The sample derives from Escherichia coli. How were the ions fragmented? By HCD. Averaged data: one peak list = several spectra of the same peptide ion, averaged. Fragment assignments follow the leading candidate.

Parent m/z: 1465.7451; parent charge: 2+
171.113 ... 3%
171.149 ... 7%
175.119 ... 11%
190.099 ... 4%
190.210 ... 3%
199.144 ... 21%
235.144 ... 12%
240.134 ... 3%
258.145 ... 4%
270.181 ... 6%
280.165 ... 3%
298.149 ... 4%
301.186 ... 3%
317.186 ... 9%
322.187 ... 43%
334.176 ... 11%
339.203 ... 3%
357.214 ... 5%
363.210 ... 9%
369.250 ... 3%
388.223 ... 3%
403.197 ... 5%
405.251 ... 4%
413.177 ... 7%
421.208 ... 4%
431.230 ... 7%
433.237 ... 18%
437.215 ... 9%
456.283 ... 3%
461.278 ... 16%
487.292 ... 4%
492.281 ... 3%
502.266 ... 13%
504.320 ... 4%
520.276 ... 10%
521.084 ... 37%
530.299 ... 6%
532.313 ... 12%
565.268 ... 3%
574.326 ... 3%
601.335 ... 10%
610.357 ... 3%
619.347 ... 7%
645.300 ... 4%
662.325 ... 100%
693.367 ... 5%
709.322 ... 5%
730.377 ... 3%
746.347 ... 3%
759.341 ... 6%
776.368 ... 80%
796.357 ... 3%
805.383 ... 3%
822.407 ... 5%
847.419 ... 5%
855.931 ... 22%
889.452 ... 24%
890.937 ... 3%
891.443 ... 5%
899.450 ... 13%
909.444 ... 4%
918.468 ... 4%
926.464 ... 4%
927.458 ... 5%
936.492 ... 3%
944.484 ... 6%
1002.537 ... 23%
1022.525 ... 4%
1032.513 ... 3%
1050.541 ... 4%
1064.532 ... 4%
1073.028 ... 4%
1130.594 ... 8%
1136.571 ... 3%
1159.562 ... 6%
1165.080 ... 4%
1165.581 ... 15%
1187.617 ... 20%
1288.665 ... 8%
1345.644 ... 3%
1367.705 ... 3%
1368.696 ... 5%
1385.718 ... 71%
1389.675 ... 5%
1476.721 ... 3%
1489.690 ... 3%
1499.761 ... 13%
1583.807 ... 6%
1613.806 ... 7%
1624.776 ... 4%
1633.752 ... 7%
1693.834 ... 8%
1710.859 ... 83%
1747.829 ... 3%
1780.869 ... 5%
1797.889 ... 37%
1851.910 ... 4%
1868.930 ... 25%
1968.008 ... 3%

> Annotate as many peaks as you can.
{"y1": 175.119, "y2": 322.187, "y3": 437.215, "y4": 565.268, "y5": 662.325, "y6": 776.368, "y7": 889.452, "y8": 1002.537, "y9": 1130.594, "y10": 1187.617, "y11": 1288.665, "y12": 1385.718, "y13": 1499.761, "y14": 1613.806, "y15": 1710.859, "y15 2+": 855.931, "y16": 1797.889, "y16 2+": 899.450, "y5-NH3": 645.300, "y6-NH3": 759.341, "y12-H2O": 1367.705, "y12-NH3": 1368.696, "y15-NH3": 1693.834, "y15-NH3 2+": 847.419, "y16-NH3": 1780.869, "y16-NH3 2+": 890.937, "a3": 258.145, "internal VV-CO": 171.149, "internal VV": 199.144, "internal SPNN": 413.177, "internal VVYV": 461.278, "internal PTGQLI": 610.357, "y16-NH3 2+ iso1": 891.443}

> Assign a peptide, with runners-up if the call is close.
LDGVKVVYVC[Carbamidomethyl]SPNNPTGQLINPQDFR
Reliability: 99%

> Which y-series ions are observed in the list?
y1, y2, y3, y4, y5, y6, y7, y8, y9, y10, y11, y12, y13, y14, y15 and y16.

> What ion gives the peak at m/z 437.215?
At m/z 437.215 the ion is y3, which denotes the last 3 residues (DFR), charge 1+.

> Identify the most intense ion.
m/z 662.325, ion y5, the last 5 residues (PQDFR), charge 1+.

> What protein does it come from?
Histidinol-phosphate aminotransferase (hisC, P06986), residues 144 to 169.